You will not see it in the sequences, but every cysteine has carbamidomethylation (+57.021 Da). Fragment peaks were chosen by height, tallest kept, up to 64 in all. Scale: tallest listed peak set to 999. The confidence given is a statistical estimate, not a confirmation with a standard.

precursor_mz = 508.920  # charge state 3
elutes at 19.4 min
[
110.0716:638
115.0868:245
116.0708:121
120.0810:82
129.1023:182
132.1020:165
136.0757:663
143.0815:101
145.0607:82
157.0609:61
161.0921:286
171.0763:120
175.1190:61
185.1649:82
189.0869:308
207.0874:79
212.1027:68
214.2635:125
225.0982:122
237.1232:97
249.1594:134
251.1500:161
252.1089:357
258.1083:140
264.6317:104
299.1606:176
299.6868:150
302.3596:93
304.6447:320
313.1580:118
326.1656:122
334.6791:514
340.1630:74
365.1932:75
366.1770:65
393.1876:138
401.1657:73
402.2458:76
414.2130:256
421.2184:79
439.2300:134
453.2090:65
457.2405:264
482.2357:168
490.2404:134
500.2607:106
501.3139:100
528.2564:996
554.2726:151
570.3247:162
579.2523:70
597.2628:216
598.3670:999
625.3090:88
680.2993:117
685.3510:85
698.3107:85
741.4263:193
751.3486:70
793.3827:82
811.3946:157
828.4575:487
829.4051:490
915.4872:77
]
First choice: YIHNPAGSDIHSTL
Est. probability: 0.99
PTMs: none
Calculated mass: 1523.7369 Da
Backbone bonds with an ion: 8 of 13
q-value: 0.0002
Protein's organism: Legionella pneumophila
Measured neutral mass: 1523.738 Da
Stretches of unproven order: Y1-H3, G7-S8, H11-T13
Interpreted peaks:
[
110.0716:638 (imm(H))
115.0868:245 (unknown)
116.0708:121 (unknown)
120.0810:82 (unknown)
129.1023:182 (unknown)
132.1020:165 (y(1))
136.0757:663 (imm(Y))
143.0815:101 (unknown)
145.0607:82 (internal-GS)
157.0609:61 (unknown)
161.0921:286 (internal-ST-CO)
171.0763:120 (internal-ST-H2O)
175.1190:61 (unknown)
185.1649:82 (unknown)
189.0869:308 (internal-ST)
207.0874:79 (internal-HS-H2O)
212.1027:68 (internal-NP)
214.2635:125 (unknown)
225.0982:122 (internal-HS)
237.1232:97 (unknown)
249.1594:134 (a(2))
251.1500:161 (internal-IH)
252.1089:357 (internal-HN)
258.1083:140 (unknown)
264.6317:104 (b(4)(2+))
299.1606:176 (unknown)
299.6868:150 (unknown)
302.3596:93 (unknown)
304.6447:320 (b(5)-NH3(2+))
313.1580:118 (b(5)(2+))
326.1656:122 (unknown)
334.6791:514 (unknown)
340.1630:74 (b(6)-NH3(2+))
365.1932:75 (internal-IHN)
366.1770:65 (internal-DIH)
393.1876:138 (unknown)
401.1657:73 (unknown)
402.2458:76 (unknown)
414.2130:256 (b(3))
421.2184:79 (unknown)
439.2300:134 (y(4)-H2O)
453.2090:65 (internal-SDIH)
457.2405:264 (y(4))
482.2357:168 (unknown)
490.2404:134 (y(10)-H2O(2+))
500.2607:106 (a(4))
501.3139:100 (unknown)
528.2564:996 (b(4))
554.2726:151 (unknown)
570.3247:162 (y(5))
579.2523:70 (unknown)
597.2628:216 (unknown)
598.3670:999 (unknown)
625.3090:88 (b(5))
680.2993:117 (unknown)
685.3510:85 (y(6))
698.3107:85 (unknown)
741.4263:193 (unknown)
751.3486:70 (unknown)
793.3827:82 (unknown)
811.3946:157 (y(8)-H2O)
828.4575:487 (unknown)
829.4051:490 (y(8))
915.4872:77 (unknown)
]

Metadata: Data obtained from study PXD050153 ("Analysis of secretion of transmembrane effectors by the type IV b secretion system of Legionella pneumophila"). Sampled organism(s): Legionella pneumophila. Digest: trypsin. Spectra from Q Exactive, fragmentation method HCD.